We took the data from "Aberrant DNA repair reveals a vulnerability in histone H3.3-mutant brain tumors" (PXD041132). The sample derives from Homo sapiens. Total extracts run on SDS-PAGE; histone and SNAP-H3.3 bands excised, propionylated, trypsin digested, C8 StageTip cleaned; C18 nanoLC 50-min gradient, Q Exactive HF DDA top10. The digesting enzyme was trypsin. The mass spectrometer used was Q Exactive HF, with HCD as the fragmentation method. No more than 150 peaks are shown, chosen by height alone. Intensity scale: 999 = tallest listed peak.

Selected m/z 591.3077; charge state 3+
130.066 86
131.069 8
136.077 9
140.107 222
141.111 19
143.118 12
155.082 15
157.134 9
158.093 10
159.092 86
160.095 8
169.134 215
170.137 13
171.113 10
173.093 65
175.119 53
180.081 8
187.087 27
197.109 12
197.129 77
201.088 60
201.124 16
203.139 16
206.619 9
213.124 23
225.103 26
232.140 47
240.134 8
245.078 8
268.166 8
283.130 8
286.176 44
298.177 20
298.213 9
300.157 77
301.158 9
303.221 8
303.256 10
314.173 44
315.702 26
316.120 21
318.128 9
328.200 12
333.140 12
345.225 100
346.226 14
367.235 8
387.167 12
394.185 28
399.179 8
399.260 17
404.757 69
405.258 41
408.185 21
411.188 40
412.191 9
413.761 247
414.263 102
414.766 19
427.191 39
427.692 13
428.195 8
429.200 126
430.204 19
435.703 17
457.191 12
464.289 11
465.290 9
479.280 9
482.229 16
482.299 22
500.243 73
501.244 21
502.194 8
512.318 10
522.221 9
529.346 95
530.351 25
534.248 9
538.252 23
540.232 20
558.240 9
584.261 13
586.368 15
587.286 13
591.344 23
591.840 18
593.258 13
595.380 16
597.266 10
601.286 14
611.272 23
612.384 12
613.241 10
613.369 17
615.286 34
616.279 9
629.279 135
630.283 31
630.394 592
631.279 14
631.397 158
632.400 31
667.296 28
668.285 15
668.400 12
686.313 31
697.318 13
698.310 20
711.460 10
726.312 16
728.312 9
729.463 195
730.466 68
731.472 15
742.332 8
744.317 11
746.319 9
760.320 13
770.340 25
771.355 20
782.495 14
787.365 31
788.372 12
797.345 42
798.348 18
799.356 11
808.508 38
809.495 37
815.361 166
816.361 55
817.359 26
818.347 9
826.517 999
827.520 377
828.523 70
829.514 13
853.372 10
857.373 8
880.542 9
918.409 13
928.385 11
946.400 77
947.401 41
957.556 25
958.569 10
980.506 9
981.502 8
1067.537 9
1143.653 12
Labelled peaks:
int LG-28: 143.118
y1-17: 158.093
imm W: 159.092
imm W isotope: 160.095
int PV-28: 169.134
int PV-28 isotope: 170.137
int LG: 171.113
a2: 173.093
y1: 175.119
int PV: 197.129
b2: 201.088
int VT: 201.124
y2: 232.140
int ED: 245.078
int TK(prop)-18: 268.166
int TK(prop): 286.176
int PVT: 298.177
int K(prop)L: 298.213
int DK(prop): 300.157
int DK(prop) isotope: 301.158
int K(prop)E: 314.173
y5^2+: 315.702
int WM: 318.128
y3-17: 328.200
y3: 345.225
y3 isotope: 346.226
b6-18^2+: 399.179
int TK(prop)L: 399.260
y7-18^2+: 404.757
y7-18^2+ isotope: 405.258
b6^2+: 408.185
int EDK(prop)-18: 411.188
int EDK(prop)-18 isotope: 412.191
y7^2+: 413.761
y7^2+ isotope: 414.263
y7^2+ 2nd isotope: 414.766
int EDK(prop): 429.200
int EDK(prop) isotope: 430.204
y8^2+: 479.280
b4-18: 482.229
int PVTK(prop): 482.299
y4-17: 512.318
y4: 529.346
y4 isotope: 530.351
int EDK(prop)E: 558.240
int PVTK(prop)L: 595.380
a5: 601.286
b5-18: 611.272
y5-18: 612.384
y5-17: 613.369
b5: 629.279
b5 isotope: 630.283
y5: 630.394
y5 isotope: 631.397
y5 2nd isotope: 632.400
y6-18: 711.460
y6: 729.463
y6 isotope: 730.466
y6 2nd isotope: 731.472
a6: 787.365
a6 isotope: 788.372
b6-18: 797.345
b6-18 isotope: 798.348
b6-18 2nd isotope: 799.356
y7-18: 808.508
y7-17: 809.495
b6: 815.361
b6 isotope: 816.361
b6 2nd isotope: 817.359
y7: 826.517
y7 isotope: 827.520
y7 2nd isotope: 828.523
a7: 918.409
b7-18: 928.385
b7: 946.400
b7 isotope: 947.401
y8: 957.556
Top candidate: AEDK(prop)EWMPVTK(prop)LGR
Conf.: good
Chemical formula: C79H126N20O24S | Error: +2.2 ppm | Backbone bonds with an ion: 10 of 13 | Source protein: Small ribosomal subunit protein uS5 (RPS2, P15880) | Location: 55-68